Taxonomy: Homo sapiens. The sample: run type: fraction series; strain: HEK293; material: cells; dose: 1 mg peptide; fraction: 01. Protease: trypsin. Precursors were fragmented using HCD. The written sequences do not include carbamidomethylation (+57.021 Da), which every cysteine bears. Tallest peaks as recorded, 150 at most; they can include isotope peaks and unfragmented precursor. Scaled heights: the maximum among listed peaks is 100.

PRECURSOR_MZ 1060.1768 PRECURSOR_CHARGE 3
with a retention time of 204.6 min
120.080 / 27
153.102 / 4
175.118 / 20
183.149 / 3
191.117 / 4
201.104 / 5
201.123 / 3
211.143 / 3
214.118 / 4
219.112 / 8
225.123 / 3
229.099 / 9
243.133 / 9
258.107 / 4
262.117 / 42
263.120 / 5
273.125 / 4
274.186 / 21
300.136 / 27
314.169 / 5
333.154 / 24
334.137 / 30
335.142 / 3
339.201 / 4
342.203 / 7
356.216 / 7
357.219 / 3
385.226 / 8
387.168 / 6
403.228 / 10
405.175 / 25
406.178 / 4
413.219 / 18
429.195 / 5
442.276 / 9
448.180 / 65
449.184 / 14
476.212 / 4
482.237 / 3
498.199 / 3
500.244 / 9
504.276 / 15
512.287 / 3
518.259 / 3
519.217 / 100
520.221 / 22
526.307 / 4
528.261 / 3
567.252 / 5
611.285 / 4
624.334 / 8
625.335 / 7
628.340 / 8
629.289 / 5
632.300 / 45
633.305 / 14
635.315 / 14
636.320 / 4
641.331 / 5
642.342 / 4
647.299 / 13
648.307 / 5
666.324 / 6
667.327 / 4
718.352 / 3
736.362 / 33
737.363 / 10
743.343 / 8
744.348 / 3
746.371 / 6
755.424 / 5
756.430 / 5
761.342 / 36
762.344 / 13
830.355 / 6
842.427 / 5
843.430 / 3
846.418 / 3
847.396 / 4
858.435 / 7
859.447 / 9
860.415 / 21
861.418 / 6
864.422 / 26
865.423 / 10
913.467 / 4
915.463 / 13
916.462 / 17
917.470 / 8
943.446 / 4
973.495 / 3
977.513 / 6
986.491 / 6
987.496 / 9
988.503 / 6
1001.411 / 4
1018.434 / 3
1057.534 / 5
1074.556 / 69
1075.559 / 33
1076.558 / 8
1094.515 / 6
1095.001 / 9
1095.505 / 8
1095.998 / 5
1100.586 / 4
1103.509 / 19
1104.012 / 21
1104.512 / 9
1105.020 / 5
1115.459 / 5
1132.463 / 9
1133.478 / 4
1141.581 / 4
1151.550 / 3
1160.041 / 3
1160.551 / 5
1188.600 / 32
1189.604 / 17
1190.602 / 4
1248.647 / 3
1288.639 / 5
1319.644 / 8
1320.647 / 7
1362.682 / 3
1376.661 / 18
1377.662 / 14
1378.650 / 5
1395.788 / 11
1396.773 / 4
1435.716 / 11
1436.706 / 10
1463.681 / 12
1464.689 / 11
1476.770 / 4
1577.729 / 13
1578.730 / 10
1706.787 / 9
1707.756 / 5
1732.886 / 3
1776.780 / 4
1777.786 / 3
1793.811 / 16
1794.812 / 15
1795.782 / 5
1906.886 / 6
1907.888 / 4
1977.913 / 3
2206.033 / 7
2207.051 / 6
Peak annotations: {"175.118": "y1", "274.186": "y2", "403.228": "y3", "504.276": "y4", "635.315": "y5", "736.362": "y6", "864.422": "y7", "977.513": "y8", "1074.556": "y9", "1188.600": "y10", "1319.644": "y11", "1376.661": "y12", "1463.681": "y13", "1577.729": "y14", "1706.787": "y15", "1793.811": "y16", "1906.886": "y17", "1977.913": "y18", "2206.033": "y20", "1103.509": "y20²⁺", "262.117": "b2", "333.154": "b3", "448.180": "b4", "519.217": "b5", "632.300": "b6", "761.342": "b7", "860.415": "b8", "973.495": "b9", "718.352": "y6-H2O", "846.418": "y7-H2O", "847.396": "y7-NH3", "1057.534": "y9-NH3", "1776.780": "y16-NH3", "1094.515": "y20-H2O²⁺", "1095.001": "y20-NH3²⁺", "1151.550": "y21-NH3²⁺", "183.149": "internal IP-CO", "191.117": "internal FA-CO", "201.104": "internal PM-CO", "201.123": "internal LS", "211.143": "internal IP", "219.112": "internal FA", "225.123": "internal LE-H2O", "229.099": "internal PM", "243.133": "internal LE", "258.107": "internal ADA", "300.136": "internal PMA", "314.169": "internal ALE", "334.137": "internal FAD", "339.201": "internal PIQ", "342.203": "internal LEV", "405.175": "internal FADA", "413.219": "internal IPMA", "429.195": "internal DALE", "629.289": "internal PMALSE", "120.080": "imm. F", "263.120": "b2 iso1", "335.142": "internal FAD iso1", "406.178": "internal FADA iso1", "449.184": "b4 iso1", "520.221": "b5 iso1", "633.305": "b6 iso1", "636.320": "y5 iso1", "737.363": "y6 iso1", "762.344": "b7 iso1", "861.418": "b8 iso1", "865.423": "y7 iso1", "1075.559": "y9 iso1", "1076.558": "y9 iso2", "1095.505": "y20-NH3²⁺ iso1", "1095.998": "y20-NH3²⁺ iso2", "1104.012": "y20²⁺ iso1", "1104.512": "y20²⁺ iso2", "1105.020": "y20²⁺ iso3", "1189.604": "y10 iso1", "1190.602": "y10 iso2", "1320.647": "y11 iso1", "1377.662": "y12 iso1", "1464.689": "y13 iso1", "1578.730": "y14 iso1", "1777.786": "y16-NH3 iso1", "1794.812": "y16 iso1", "1907.888": "y17 iso1", "2207.051": "y20 iso1"}
Best match: (+43.01)-AFADALEVIPMALSENSGMNPIQTMTEVR (confidence 99%)
Modified residues: carbamylation on the N-terminus | Calculated monoisotopic mass: 3177.5145 Da | Error: -1.9 ppm | Bonds covered: 26 of 28 | Protein: T-complex protein 1 subunit epsilon (CCT5, P48643) | Organism: Homo sapiens | Precursor neutral mass: 3177.509 Da